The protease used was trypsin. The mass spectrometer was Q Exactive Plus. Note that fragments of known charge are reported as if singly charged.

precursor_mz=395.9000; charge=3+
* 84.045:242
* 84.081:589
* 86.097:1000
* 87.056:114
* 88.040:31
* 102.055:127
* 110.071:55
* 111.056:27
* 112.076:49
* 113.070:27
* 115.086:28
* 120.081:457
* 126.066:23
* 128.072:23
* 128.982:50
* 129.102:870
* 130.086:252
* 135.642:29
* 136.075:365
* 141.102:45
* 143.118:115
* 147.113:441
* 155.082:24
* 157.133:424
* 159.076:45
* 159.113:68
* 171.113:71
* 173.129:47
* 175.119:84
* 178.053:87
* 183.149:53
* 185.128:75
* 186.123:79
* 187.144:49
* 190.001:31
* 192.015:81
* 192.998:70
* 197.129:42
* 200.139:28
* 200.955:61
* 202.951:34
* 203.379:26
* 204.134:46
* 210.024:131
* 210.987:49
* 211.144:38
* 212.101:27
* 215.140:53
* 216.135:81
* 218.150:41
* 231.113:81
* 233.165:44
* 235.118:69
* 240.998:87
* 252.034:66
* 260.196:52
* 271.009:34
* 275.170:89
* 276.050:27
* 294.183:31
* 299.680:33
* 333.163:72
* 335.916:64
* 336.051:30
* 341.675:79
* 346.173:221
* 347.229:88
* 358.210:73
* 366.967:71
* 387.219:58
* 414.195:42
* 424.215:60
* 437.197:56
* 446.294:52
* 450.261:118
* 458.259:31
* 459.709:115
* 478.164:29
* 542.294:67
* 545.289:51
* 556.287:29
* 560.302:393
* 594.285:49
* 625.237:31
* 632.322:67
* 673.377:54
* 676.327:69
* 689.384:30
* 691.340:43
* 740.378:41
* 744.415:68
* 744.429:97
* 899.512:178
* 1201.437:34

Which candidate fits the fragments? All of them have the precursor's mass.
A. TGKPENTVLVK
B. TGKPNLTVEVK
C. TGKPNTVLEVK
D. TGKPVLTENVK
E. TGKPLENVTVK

E, TGKPLENVTVK.

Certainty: 0.98
Fragment annotation: [(86.097, "immonium L/I"), (129.102, "y1-H2O+"), (84.081, "immonium K-NH3"), (147.113, "y1+"), (130.086, "y1-NH3+"), (84.045, "immonium E-H2O"), (899.512, "y8+"), (102.055, "immonium E"), (450.261, "y8++"), (87.056, "immonium N"), (347.229, "y3+"), (215.140, "y4-NH3++"), (446.294, "y4+"), (159.076, "b2+"), (689.384, "y6+")]